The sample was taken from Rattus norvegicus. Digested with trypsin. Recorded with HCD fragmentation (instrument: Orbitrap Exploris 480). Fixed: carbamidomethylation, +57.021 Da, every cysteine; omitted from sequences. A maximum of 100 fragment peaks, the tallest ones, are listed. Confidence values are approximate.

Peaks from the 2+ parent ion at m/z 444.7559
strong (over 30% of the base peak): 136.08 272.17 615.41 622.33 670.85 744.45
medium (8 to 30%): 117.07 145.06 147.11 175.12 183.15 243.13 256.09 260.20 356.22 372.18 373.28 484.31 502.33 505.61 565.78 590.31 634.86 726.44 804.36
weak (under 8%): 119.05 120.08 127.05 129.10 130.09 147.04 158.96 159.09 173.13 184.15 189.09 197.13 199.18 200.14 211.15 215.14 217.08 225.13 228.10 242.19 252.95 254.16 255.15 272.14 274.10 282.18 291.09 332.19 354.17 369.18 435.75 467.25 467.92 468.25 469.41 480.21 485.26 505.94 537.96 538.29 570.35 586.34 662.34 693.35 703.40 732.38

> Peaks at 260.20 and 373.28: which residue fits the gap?
Measured gap 113.08 versus residue mass 113.08: a match to leucine or isoleucine (L/I).

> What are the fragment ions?
a2 at 117.07 | b2-H2O at 127.05 | y1-H2O at 129.10 | y1-NH3 at 130.09 | b2 at 145.06 | y1 at 147.11 | y2-H2O at 242.19 | b3-H2O at 256.09 | y2 at 260.20 | b3 at 274.10 | internal ELE-H2O at 354.17 | internal LEL at 356.22 | b4-H2O at 369.18 | internal ELE at 372.18 | y3 at 373.28 | precursor-H2O++ at 435.75 | y4-H2O at 484.31 | internal ELEL at 485.26 | y4 at 502.33 | y5 at 615.41 | y6-H2O at 726.44 | y6 at 744.45

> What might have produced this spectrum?
GSELELLK, near certain